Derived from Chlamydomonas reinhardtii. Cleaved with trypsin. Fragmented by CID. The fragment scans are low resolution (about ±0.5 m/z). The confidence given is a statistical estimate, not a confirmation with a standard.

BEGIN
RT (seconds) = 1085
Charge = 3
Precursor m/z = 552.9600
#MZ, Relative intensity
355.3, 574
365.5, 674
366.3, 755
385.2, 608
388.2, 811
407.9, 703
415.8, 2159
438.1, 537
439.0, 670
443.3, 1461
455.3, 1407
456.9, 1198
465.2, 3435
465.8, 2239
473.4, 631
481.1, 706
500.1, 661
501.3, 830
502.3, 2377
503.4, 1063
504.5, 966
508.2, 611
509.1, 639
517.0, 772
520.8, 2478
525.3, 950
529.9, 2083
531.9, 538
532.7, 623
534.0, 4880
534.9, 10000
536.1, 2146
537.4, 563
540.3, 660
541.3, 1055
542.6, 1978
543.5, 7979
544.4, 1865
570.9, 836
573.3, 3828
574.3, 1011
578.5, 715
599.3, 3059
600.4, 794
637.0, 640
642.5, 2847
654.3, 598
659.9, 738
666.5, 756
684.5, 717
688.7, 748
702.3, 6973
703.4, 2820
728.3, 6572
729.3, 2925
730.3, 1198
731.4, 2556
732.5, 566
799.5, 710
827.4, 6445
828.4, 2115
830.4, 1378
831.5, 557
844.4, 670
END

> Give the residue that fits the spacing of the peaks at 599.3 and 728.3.
Taking the difference yields 129.0, in agreement with glutamate (E), residue mass 129.0.

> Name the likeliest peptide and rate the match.
- RVEVDEVKEANAAAR (confidence 99%)

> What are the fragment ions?
- y7, 702.3
- b6, 728.3
- b7, 827.4
- b9-H2O^2, 534.0
- y6, 573.3
- y9^2, 465.2
- b5, 599.3
- b6+i, 729.3
- y7+i, 703.4
- y5, 502.3
- y8^2, 415.8
- b7+i, 828.4
- y10^2, 529.9
- y8, 830.4
- y5+i, 503.4
- y6+i, 574.3
- y4, 388.2
- b5+i, 600.4
- b3, 385.2
- y8+i, 831.5